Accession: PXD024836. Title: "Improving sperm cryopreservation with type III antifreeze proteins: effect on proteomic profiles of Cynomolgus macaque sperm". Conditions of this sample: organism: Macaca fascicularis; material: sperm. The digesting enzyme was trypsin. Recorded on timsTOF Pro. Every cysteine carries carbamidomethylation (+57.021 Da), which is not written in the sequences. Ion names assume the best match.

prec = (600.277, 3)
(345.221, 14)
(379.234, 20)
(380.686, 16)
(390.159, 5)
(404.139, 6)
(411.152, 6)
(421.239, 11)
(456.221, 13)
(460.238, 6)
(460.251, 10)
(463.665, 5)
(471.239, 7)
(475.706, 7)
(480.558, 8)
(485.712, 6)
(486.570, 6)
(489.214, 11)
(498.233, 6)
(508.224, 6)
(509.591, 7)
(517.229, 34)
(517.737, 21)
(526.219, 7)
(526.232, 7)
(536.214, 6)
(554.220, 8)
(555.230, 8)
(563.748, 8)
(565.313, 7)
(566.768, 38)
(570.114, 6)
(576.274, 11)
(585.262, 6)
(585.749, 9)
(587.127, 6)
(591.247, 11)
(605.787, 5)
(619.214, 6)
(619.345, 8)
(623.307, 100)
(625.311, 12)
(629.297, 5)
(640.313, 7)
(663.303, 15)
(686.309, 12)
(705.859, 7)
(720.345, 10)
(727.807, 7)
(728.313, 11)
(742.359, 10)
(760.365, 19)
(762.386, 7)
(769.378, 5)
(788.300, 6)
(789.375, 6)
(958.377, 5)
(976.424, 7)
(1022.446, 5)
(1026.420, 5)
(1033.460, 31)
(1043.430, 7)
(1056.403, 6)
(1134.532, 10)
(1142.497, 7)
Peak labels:
623.307: y5
566.768: y10^2
517.229: y9^2
1033.460: y9
760.365: y6
380.686: y6^2
663.303: y12-17^2
345.221: y3
728.313: b13^2 M+1
460.251: y4
720.345: y13^2
742.359: y6-18
554.220: b5
727.807: b13^2
536.214: b5-18
508.224: y9-18^2
1022.446: b10-17
Best hit: IMDPN[Ammonia-loss]IVGSEHYDVAR
Chance of being right: 70%
Neutral mass: 1797.809 Da